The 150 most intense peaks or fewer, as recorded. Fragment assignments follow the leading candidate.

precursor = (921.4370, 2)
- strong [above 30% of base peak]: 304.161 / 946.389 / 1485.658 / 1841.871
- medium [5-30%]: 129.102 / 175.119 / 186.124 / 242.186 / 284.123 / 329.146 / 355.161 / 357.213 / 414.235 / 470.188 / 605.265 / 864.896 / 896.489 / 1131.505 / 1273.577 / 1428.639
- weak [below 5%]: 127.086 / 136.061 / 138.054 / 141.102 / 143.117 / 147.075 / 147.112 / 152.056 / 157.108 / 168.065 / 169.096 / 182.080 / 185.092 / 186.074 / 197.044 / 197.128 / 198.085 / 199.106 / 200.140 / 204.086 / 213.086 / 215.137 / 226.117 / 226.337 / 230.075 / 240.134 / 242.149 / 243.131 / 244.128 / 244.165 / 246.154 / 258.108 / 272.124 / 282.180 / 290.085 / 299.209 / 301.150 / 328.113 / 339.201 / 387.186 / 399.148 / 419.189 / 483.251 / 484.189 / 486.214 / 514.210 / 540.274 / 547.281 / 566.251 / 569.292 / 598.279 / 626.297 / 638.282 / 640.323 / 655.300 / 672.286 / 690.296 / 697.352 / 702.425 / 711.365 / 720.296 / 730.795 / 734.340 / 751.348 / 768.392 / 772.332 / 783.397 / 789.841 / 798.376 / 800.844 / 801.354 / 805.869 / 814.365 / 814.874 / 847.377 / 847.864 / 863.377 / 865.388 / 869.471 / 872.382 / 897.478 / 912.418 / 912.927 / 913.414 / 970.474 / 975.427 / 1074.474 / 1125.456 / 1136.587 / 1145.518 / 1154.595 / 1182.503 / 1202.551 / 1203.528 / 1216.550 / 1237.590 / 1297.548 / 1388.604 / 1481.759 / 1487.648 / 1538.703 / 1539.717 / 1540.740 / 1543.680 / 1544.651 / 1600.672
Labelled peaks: y1-H2O at 157.108, y1 at 175.119, internal-DP-CO at 185.092, internal-DP at 213.086, b2 at 242.186, internal-KD at 244.128, internal-DAA at 258.108, internal-PDA at 284.123, y2 at 304.161, internal-DPD at 328.113, b3-H2O at 339.201, internal-PDAA at 355.161, b3 at 357.213, internal-DPDA at 399.148, y3 at 419.189, internal-PDAAK[Carbamidomethyl] at 540.274, y8++ at 566.251, b5 at 569.292, y4 at 605.265, b6 at 640.323, b7 at 711.365, y5 at 720.296, y13++ at 800.844, y14++ at 864.896, b8 at 896.489, prec-NH3++ at 912.927, y7 at 946.389, y8 at 1131.505, y9 at 1202.551, b11 at 1237.590, y10 at 1273.577, y11 at 1388.604, y12 at 1485.658, b13 at 1538.703, b13 isotope at 1539.717, y13 at 1600.672, prec at 1841.871
Best hit: IKDPDAAK[Carbamidomethyl]PEDWDER, probability 75%; something else, probability 25%
Neutral mass: 1840.859 Da

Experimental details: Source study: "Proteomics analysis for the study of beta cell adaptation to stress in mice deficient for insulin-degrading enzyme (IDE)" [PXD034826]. Source organism: Mus musculus. Recorded for this sample: strain: NOD; material: pancreatic islets. Peptides were generated by digestion with trypsin. The mass spectrometer was timsTOF. Where isotope peaks gave a fragment's charge, it was converted to its singly charged m/z.